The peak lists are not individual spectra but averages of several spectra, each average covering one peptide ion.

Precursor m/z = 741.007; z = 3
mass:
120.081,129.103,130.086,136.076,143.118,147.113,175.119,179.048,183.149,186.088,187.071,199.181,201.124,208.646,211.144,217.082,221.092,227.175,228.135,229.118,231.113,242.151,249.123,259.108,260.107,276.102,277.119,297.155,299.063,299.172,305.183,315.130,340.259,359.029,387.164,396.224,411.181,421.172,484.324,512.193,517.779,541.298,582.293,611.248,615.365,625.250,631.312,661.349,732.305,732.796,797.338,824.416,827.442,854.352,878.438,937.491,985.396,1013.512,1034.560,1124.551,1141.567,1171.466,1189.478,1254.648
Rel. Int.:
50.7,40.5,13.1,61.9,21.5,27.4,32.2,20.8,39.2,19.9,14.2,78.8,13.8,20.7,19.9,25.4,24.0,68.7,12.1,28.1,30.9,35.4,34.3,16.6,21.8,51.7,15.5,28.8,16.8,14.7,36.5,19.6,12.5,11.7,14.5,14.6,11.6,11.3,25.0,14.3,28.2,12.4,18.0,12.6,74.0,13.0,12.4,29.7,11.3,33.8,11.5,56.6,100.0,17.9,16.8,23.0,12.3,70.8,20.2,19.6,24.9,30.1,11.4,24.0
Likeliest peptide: E(pyro)FQC(cam)LHGM(ox)GEPLYEQVTGK
ID confidence: very high, 99%
Modifications: cyclisation to pyroglutamate on E1, carbamidomethylation on C4 and oxidation on M8; Calculated monoisotopic mass: 2219.9980 Da; Share of listed intensity explained: 30%; Protein match: Bifunctional protein PutA (putA, P09546); Protein positions: 509-527; Protein's organism: Escherichia coli
Matched peaks: 147.113 -> y_1 | 305.183 -> y_3 | 661.349 -> y_6 | 824.416 -> y_7 | 937.491 -> y_8 | 1034.560 -> y_9 | 517.779 -> y_9^2 | 582.293 -> y_10^2 | 259.108 -> b_2 | 387.164 -> b_3 | 797.338 -> b_6 | 854.352 -> b_7 | 129.103 -> y_1-18 | 130.086 -> y_1-17 | 231.113 -> a_2 | 411.181 -> int C(cam)LH | 421.172 -> int YEQ | 631.312 -> int PLYEQ | 120.081 -> imm(F) | 136.076 -> imm(Y)

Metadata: The specimen is from Escherichia coli. Which fragmentation method? HCD.